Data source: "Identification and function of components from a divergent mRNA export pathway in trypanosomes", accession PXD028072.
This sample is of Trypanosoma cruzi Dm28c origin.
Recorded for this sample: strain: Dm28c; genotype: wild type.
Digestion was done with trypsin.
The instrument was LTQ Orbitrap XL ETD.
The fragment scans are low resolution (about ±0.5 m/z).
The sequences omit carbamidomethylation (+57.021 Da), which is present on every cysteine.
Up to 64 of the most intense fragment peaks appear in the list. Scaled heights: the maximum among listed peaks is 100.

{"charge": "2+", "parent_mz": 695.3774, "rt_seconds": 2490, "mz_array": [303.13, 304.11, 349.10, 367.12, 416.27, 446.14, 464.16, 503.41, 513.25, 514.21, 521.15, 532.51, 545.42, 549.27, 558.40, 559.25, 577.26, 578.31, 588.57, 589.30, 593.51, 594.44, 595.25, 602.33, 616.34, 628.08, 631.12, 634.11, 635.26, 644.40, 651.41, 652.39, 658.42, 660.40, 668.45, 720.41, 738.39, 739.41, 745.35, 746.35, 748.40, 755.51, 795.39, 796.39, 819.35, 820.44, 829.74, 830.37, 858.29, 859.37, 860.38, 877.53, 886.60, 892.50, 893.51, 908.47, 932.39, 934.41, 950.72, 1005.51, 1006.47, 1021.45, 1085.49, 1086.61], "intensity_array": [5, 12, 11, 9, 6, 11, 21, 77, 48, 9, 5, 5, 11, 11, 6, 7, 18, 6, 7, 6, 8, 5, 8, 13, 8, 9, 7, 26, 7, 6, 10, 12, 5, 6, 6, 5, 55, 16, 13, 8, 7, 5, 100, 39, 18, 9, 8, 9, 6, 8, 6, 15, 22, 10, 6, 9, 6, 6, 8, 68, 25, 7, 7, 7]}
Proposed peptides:
1. EGPTPLGPQPIQR (confidence 99%)
Elemental formula: C61H100N18O19; Calculated mass: 1388.7412 Da; Backbone bonds with an ion: 8 of 12; Protein match: Hook complex protein, conserved (TCDM_03461, V5B3J6); Position in protein: 507-519; Measured neutral mass: 1388.740 Da; Order taken from the database: E1-G2, P3-T4, P8-Q9, Q12-R13
Explained peaks: y2 303.13 | b4-H2O 367.12 | y3 416.27 | b5-H2O 464.16 | y9++ 503.41 | y4 513.25 | y4 13C 514.21 | b6-H2O 577.26 | b6-H2O 13C 578.31 | b6 595.25 | y11++ 602.33 | b7 652.39 | y6-H2O 720.41 | y6 738.39 | y6 13C 739.41 | y7 795.39 | y7 13C 796.39 | b9-H2O 859.37 | b9 877.53 | y8 908.47 | y9 1005.51 | y9 13C 1006.47